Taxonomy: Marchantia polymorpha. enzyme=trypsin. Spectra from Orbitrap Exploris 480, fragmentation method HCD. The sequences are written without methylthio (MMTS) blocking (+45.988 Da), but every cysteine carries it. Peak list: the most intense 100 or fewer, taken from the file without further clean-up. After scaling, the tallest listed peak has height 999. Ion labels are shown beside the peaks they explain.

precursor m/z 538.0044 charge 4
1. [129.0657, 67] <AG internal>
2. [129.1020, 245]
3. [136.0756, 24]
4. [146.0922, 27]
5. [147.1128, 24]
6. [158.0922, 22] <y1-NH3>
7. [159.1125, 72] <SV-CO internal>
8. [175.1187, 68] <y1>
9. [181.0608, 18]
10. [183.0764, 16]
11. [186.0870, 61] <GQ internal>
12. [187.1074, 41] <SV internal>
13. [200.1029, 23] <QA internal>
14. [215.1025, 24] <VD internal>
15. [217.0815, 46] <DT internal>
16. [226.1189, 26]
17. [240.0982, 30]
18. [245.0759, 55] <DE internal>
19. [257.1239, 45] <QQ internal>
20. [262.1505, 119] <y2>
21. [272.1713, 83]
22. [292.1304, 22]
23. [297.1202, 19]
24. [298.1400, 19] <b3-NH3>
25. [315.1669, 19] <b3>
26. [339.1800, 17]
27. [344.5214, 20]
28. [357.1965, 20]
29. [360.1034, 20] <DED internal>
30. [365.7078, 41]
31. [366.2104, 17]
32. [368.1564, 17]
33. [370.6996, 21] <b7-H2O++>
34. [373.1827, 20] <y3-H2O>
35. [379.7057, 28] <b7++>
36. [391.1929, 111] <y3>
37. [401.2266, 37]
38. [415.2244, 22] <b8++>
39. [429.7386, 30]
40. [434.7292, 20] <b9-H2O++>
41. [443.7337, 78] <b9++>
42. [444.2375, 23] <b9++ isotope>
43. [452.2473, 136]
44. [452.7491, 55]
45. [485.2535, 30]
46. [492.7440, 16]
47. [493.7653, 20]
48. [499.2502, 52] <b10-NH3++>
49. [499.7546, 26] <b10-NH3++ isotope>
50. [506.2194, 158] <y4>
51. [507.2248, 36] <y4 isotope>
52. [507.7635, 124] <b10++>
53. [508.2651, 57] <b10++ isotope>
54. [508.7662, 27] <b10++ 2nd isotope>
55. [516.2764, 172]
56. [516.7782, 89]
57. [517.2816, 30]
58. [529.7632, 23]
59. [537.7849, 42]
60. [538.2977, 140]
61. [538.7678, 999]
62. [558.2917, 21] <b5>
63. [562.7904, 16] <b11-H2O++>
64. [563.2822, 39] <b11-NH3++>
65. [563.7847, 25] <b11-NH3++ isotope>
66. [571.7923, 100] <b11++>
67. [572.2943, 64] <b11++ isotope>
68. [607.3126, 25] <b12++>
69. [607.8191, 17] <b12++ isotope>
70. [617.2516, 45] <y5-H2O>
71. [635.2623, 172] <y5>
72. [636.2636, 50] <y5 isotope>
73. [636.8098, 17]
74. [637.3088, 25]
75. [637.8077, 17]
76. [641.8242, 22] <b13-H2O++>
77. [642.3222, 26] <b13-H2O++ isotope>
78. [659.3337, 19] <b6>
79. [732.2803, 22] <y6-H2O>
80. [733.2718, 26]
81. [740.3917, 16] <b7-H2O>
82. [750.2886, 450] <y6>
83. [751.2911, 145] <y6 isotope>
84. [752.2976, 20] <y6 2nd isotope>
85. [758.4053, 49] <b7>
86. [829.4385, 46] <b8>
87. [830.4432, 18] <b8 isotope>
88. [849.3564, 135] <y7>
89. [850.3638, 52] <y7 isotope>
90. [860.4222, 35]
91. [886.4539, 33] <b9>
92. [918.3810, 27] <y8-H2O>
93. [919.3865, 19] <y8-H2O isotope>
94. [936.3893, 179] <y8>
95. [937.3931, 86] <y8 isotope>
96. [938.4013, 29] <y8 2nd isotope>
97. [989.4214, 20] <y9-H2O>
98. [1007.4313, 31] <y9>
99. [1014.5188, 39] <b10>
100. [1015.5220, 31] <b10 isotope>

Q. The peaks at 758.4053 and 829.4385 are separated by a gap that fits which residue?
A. Between the peaks lies a gap of 71.0332, matching alanine (A), for which the residue mass is 71.0371.

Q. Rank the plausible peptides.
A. KADKDTVAGQQASVDEDESR (0.99)

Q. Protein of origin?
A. Uncharacterized protein (Mp_1g07380, A0AAF6AMJ4), residues 405 to 424 (not unique: other genes encoding it, 1).

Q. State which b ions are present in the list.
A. b3, b5, b6, b7, b8, b9, b10, b11 and b12.

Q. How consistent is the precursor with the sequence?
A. The calculated m/z is 538.0055, so the error is -2.1 ppm.